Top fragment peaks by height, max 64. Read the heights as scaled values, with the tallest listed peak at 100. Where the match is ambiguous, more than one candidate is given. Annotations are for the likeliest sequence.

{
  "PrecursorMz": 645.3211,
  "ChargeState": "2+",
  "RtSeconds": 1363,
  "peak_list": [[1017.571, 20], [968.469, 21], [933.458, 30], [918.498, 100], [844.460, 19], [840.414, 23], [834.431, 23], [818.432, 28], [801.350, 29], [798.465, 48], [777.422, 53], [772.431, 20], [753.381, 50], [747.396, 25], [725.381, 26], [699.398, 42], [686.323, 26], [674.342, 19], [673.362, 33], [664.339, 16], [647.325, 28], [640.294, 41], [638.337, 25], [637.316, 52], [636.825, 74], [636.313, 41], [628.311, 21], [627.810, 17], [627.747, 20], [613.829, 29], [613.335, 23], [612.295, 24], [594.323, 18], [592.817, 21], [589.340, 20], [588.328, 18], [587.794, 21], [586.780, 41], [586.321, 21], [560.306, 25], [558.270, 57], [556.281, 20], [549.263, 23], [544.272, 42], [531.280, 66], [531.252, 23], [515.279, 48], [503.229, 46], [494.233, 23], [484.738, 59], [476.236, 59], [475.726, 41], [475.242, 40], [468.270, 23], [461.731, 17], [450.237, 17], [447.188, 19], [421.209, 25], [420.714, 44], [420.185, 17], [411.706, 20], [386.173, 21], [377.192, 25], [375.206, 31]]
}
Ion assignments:
- y4, 450.237
- b4, 503.229
- b5, 640.294
- b6, 753.381
- b6²⁺, 377.192
- b7, 840.414
- b7²⁺, 420.714
- b8, 968.469
- b8²⁺, 484.738
- b9²⁺, 558.270
- b10²⁺, 586.780
- b7-H2O²⁺, 411.706
- b8-H2O²⁺, 475.726
- b9-H2O²⁺, 549.263
- a4, 475.242
- a6, 725.381
- precursor-H2O²⁺, 636.313
- int SQFG, 420.185
Proposed peptides:
* HLDHHLSQFGV | firm
Modifications: none
Elemental formula: C58H84N18O16
Calculated monoisotopic mass: 1288.6313 Da
Precursor mass error: -2.8 ppm
Share of listed intensity explained: 31%
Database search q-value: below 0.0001
Residues whose order the peaks leave open: H1-H4

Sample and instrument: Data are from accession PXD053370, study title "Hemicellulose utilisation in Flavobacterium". Species sampled: Flavobacterium sp. F52. Sample conditions: strain: DSM2064 (UW101); material: whole cells; medium: minimal A medium with xyloglucan. The proteins underwent trypsin digestion. Spectra were acquired on Orbitrap Fusion.